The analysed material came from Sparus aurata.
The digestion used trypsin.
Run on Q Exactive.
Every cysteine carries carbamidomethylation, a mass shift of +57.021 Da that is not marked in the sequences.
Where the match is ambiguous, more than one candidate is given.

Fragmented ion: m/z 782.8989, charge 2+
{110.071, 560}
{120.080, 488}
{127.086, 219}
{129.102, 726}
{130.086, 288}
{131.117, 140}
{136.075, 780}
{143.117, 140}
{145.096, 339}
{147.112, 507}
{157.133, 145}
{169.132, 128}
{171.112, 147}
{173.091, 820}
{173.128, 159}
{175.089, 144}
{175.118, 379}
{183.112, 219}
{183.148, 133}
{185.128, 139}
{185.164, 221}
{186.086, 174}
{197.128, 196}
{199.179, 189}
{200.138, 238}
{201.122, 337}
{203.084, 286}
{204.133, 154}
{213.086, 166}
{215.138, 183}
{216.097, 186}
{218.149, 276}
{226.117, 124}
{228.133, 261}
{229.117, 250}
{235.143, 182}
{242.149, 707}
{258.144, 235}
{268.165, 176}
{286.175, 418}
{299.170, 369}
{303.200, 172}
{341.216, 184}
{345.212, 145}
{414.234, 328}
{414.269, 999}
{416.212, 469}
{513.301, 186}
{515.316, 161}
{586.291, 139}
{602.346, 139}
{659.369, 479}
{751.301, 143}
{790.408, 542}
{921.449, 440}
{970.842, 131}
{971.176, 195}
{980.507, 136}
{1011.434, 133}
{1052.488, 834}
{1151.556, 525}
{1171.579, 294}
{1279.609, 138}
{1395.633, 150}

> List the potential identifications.
#1 TALQVMMMGSTPVAK, high

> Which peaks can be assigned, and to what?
{"y1-H2O": 129.102, "y1-NH3": 130.086, "internal-VA-CO": 143.117, "a2": 145.096, "y1": 147.112, "internal-AL-CO": 157.133, "internal-PV-CO": 169.132, "internal-VA": 171.112, "b2": 173.091, "internal-AL": 185.128, "internal-PV": 197.128, "y2-H2O": 200.138, "y2-NH3": 201.122, "y2": 218.149, "internal-QV": 228.133, "internal-LQ": 242.149, "b3-H2O": 268.165, "b3": 286.175, "internal-LQV": 341.216, "b4": 414.234, "y4": 414.269, "b5": 513.301, "y5": 515.316, "y6": 602.346, "y7": 659.369, "y8": 790.408, "y9": 921.449, "y10": 1052.488, "y11": 1151.556, "y12": 1279.609}

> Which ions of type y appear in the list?
y1, y2, y4, y5, y6, y7, y8, y9, y10, y11 and y12.